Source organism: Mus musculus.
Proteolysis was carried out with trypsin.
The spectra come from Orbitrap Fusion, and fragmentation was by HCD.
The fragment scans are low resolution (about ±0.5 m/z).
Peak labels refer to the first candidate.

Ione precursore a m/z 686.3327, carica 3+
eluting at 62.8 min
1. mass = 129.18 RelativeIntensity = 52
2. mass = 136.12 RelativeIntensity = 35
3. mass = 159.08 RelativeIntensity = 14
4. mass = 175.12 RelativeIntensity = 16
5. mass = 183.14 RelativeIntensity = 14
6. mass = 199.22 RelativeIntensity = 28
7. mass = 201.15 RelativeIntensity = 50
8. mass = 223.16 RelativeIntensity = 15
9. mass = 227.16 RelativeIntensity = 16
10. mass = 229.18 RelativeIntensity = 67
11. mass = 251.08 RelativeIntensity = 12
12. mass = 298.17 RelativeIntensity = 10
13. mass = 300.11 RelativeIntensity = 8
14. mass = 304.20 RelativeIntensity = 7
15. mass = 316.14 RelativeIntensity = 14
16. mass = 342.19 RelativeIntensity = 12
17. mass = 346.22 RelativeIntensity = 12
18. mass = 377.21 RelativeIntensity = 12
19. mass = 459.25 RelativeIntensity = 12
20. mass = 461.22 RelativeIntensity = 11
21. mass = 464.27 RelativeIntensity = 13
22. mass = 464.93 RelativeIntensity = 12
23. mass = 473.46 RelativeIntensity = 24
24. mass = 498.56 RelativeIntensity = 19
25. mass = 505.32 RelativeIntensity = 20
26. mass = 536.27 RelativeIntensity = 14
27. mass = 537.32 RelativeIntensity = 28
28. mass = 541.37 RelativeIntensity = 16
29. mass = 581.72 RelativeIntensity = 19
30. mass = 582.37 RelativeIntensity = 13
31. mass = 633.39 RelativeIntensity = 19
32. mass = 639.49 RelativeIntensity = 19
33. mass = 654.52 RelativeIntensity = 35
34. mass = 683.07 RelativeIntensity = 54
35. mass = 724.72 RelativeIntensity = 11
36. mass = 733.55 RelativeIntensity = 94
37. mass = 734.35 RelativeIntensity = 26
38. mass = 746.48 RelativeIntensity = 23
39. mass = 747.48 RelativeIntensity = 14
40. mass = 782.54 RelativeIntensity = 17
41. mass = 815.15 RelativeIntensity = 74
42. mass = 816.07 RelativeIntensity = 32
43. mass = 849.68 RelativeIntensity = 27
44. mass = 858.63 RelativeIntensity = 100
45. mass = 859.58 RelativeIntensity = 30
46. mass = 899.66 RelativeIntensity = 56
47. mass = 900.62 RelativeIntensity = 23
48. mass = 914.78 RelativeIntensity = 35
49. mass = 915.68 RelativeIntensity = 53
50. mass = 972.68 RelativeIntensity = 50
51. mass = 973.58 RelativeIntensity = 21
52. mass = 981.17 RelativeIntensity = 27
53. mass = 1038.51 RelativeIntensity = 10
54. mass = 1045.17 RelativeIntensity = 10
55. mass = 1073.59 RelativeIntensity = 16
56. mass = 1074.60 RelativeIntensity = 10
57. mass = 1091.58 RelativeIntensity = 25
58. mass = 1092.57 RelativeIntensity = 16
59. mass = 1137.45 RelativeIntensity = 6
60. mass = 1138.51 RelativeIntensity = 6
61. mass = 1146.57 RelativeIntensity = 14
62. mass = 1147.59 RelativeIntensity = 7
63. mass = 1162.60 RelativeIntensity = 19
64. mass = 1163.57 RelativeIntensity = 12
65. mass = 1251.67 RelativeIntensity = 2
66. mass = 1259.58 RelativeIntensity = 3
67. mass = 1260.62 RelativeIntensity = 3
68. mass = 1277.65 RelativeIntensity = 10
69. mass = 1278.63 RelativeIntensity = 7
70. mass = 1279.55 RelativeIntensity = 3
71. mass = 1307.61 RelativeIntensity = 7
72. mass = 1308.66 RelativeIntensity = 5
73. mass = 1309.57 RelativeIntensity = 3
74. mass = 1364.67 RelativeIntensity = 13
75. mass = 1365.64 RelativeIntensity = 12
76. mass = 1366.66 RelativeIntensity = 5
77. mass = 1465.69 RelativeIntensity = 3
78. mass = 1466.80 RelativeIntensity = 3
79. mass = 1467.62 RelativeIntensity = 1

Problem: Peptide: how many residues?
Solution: Residues: 18.

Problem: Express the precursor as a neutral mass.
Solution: Multiplying (m/z − 1.00728) by 3 gives a neutral mass of 2055.976 Da.

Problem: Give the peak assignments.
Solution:
ion	m/z
y1	175.12
y3	377.21
y4	505.32
y5	633.39
y6	746.48
y9	1091.58
y10	1162.60
y10++	581.72
y11	1277.65
y11++	639.49
y12	1364.67
y12++	683.07
y13	1465.69
y13++	733.55
y14++	815.15
y15++	858.63
y16++	914.78
y17++	972.68
b2	229.18
b3	342.19
y9-H2O++	537.32
y11-H2O	1259.58
y11-NH3	1260.62
y15-H2O++	849.68
a2	201.15
immonium Y	136.12
y6 13C	747.48
y9 13C	1092.57
y10 13C	1163.57
y11 13C	1278.63
y12 13C	1365.64
y13 13C	1466.80

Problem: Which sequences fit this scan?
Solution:
1. IDLSYTSDATEDLKQAMR: almost certain

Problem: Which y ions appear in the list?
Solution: y1, y3, y4, y5, y6, y9, y10, y11, y12, y13, y14, y15, y16 and y17.